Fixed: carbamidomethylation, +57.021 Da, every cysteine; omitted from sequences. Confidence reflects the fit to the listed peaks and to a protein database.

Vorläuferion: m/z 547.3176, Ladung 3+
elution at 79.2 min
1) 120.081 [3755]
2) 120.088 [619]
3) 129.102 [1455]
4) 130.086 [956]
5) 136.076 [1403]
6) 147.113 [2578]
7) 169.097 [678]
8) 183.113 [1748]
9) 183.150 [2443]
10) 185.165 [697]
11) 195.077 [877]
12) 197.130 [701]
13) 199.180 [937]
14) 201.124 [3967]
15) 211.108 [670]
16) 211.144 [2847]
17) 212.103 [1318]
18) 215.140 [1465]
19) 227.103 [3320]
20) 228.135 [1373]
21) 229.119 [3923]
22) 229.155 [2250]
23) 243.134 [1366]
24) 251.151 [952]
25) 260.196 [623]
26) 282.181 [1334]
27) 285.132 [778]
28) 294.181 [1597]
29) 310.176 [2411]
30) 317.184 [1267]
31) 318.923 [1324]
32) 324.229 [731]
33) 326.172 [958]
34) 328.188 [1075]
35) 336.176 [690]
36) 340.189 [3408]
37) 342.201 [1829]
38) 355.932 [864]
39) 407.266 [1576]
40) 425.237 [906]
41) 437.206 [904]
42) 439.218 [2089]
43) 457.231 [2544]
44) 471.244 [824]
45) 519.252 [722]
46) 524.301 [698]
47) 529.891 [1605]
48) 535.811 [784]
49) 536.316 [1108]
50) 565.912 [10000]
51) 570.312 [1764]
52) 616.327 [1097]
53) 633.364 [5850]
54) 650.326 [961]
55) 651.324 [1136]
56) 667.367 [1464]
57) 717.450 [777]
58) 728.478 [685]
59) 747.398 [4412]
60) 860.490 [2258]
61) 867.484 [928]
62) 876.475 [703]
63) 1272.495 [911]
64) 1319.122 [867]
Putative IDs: {"EVVELPLINPELFK": 0.99}
Modified residues: none
Chemical formula: C78H126N16O22
Matched intensity: 63%
Bonds covered: 12 of 13
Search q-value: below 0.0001
Neutral mass: 1638.931 Da
Identified fragments: 120.081 -> imm(F) | 129.102 -> y1-H2O | 130.086 -> y1-NH3 | 147.113 -> y1 | 183.150 -> LP-CO internal | 201.124 -> a2 | 211.108 -> b2-H2O | 211.144 -> LP internal | 212.103 -> NP internal | 215.140 -> EL-CO internal | 227.103 -> PE internal | 228.135 -> IN internal | 229.119 -> b2 | 243.134 -> EL internal | 294.181 -> y2 | 310.176 -> b3-H2O | 317.184 -> y5++ | 324.229 -> LPL internal | 328.188 -> b3 | 340.189 -> ELP internal | 342.201 -> VEL internal | 407.266 -> y3 | 439.218 -> b4-H2O | 457.231 -> b4 | 535.811 -> y9++ | 536.316 -> y4 | 570.312 -> b5 | 616.327 -> y5-NH3 | 633.364 -> y5 | 667.367 -> b6 | 747.398 -> y6 | 860.490 -> y7

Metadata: Digested with trypsin. Dissociation method: HCD.